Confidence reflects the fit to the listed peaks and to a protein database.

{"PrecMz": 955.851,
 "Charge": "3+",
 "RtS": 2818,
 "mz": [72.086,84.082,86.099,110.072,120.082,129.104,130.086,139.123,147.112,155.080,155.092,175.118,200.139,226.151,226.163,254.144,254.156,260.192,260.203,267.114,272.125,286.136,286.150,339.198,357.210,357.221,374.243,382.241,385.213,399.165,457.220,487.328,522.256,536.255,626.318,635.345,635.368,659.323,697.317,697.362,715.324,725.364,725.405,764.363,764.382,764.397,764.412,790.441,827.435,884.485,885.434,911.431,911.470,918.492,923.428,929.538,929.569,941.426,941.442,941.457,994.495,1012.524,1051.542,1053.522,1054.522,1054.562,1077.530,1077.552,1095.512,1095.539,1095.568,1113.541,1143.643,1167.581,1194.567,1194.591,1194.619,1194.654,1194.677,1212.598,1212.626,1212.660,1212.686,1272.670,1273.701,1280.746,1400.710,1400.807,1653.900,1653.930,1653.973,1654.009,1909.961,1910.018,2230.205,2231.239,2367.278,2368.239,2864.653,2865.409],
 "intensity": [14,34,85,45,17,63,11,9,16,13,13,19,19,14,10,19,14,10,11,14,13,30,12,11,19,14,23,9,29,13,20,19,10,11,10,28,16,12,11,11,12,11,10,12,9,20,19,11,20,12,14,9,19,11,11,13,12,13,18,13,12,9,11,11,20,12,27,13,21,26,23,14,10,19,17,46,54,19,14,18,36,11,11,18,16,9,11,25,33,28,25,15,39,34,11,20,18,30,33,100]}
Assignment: IDGVLHEFTTVPGVKEDVTDLILNIK, probability 99%
Modified residues: none
Intensity explained: 39%
Backbone bonds with an ion: 16 of 25
Protein: DNA-directed RNA polymerase subunit alpha (rpoA, A0A2U8NMM2)
Residues: 56-81
Peak labels: y1 (147.112), y2 (260.192), y3 (374.243), y4 (487.328), y8 (929.569), y10 (1143.643), y12 (1400.807), y15 (1653.930), y20 (2231.239), y21 (2368.239), b3 (286.136), b4 (385.213), b6 (635.345), b7 (764.397), b8 (911.470), b9 (1012.524), b10 (1113.541), b11 (1212.626), y1-H2O (129.104), y1-NH3 (130.086), y3-NH3 (357.210), b9-H2O (994.495), b10-H2O (1095.539), b11-H2O (1194.619), int(DGV) (272.125), int(PGVKED) (626.318), imm(K-NH3) (84.082), imm(L/I) (86.099), imm(H) (110.072), imm(F) (120.082)

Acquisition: Derived from Streptomyces globisporus. The sample: material: mycelium; setting: rhizosphere isolate of wild medicinal plants; medium: ISP-4 broth; time: 3 days growth; extract: intracellular proteins, tryptic digest. Digested with trypsin. Spectra were acquired on TripleTOF 5600.